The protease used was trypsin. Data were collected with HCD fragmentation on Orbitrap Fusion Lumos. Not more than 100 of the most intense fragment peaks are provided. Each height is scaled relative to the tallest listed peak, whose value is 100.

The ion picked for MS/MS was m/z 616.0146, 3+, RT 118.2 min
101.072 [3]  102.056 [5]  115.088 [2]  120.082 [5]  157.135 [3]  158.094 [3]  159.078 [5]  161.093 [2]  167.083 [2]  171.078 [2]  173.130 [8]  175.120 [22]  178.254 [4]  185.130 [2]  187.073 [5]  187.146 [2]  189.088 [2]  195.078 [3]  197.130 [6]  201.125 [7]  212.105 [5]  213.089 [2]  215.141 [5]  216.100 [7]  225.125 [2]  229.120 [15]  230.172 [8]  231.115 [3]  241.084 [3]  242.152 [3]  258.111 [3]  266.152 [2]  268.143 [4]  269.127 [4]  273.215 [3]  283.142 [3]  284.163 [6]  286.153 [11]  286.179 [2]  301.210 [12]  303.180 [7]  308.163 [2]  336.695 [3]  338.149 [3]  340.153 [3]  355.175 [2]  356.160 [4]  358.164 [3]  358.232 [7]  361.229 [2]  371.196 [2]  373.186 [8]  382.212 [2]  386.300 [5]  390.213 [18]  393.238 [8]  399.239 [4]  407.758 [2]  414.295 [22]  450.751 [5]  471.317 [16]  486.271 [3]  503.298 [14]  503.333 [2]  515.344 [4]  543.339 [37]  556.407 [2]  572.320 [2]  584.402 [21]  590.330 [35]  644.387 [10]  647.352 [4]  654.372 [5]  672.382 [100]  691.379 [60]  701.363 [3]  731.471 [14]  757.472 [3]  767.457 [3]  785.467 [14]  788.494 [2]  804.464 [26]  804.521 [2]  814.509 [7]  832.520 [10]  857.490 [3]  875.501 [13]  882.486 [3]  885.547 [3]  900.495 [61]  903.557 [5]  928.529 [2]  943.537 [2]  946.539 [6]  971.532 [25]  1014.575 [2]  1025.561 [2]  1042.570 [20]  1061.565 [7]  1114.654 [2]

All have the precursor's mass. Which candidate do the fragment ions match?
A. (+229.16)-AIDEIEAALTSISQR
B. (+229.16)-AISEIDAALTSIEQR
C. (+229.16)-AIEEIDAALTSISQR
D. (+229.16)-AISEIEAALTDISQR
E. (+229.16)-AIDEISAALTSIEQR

Candidate C: (+229.16)-AIEEIDAALTSISQR.

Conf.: 99%
Interpreted peaks: 101.072 -> imm Q, 102.056 -> imm E, 157.135 -> int(AL-CO), 158.094 -> y1-NH3, 159.078 -> int(DA-CO), 161.093 -> int(TS-CO), 171.078 -> int(TS-H2O), 173.130 -> int(SI-CO), 175.120 -> y1, 185.130 -> int(AL), 187.073 -> int(DA), 187.146 -> int(LT-CO), 189.088 -> int(TS), 197.130 -> int(LT-H2O), 201.125 -> int(SI), 215.141 -> int(LT), 216.100 -> int(SQ), 229.120 -> int(ID), 230.172 -> tag ion, 258.111 -> int(DAA), 273.215 -> a1, 286.153 -> y2-NH3, 286.179 -> int(ALT), 301.210 -> b1, 303.180 -> y2, 340.153 -> int(EID-H2O), 358.164 -> int(EID), 371.196 -> int(IDAA), 373.186 -> y3-NH3, 386.300 -> a2, 390.213 -> y3, 414.295 -> b2, 486.271 -> y4-NH3, 503.298 -> y4, 515.344 -> a3, 543.339 -> b3, 572.320 -> y5-H2O, 590.330 -> y5, 644.387 -> a4, 654.372 -> b4-H2O, 672.382 -> b4, 691.379 -> y6, 757.472 -> a5, 767.457 -> b5-H2O, 785.467 -> b5, 804.464 -> y7, 857.490 -> y8-H2O, 875.501 -> y8, 882.486 -> b6-H2O, 900.495 -> b6, 928.529 -> y9-H2O, 943.537 -> a7, 946.539 -> y9, 971.532 -> b7, 1014.575 -> a8, 1042.570 -> b8, 1061.565 -> y10